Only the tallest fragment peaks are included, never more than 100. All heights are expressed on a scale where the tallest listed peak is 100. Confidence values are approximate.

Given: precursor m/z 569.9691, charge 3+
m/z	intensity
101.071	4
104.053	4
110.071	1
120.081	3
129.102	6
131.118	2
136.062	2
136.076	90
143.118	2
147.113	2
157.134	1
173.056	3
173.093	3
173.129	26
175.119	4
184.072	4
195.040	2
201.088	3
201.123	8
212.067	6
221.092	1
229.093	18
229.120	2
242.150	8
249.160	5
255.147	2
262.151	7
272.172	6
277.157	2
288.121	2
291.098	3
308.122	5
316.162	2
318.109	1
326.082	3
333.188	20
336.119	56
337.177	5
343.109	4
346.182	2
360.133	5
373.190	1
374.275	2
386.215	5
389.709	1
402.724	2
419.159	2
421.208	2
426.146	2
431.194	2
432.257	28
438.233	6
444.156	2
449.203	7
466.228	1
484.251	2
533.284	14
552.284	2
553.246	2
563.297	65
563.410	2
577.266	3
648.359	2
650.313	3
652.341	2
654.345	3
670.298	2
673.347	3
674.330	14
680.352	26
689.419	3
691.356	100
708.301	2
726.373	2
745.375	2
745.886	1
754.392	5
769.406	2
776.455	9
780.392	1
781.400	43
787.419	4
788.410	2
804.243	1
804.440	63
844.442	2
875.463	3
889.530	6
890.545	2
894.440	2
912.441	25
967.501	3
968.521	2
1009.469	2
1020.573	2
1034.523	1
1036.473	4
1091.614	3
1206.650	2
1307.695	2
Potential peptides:
* TVAETDAMLSSLDVKK | high
Molecular formula: C72H126N18O27S; Calculated mass: 1706.8761 Da; Intensity explained: 16%; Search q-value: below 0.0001; Protein: Endothelin-converting enzyme 1 (Celly_1578, F0RA58); Neutral mass: 1706.885 Da
Annotation: 147.113 is y1; 374.275 is y3; 689.419 is y6; 776.455 is y7; 889.530 is y8; 1020.573 is y9; 1091.614 is y10; 1206.650 is y11; 1307.695 is y12; 654.345 is y12 2+; 754.392 is y14 2+; 201.123 is b2; 781.400 is b15 2+; 129.102 is y1-H2O; 745.375 is y14-H2O 2+; 745.886 is y14-NH3 2+; 670.298 is b7-H2O; 173.129 is a2; 104.053 is M immonium
Another precursor seems to contribute: DGYLQMVASR [z=2] - 173.056 is b2; 175.119 is y1; 262.151 is y2; 333.188 is y3; 336.119 is b3; 432.257 is y4; 449.203 is b4; 563.297 is y5; 577.266 is b5; 691.356 is y6; 708.301 is b6; 804.440 is y7; 967.501 is y8

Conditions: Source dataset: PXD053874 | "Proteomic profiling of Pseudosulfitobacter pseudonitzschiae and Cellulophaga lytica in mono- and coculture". Species listed for the study: Cellulophaga lytica and Pseudosulfitobacter pseudonitzschiae. Proteolytic enzyme: trypsin. Mass spectrometer: Orbitrap Exploris 480. Fragmentation method: HCD.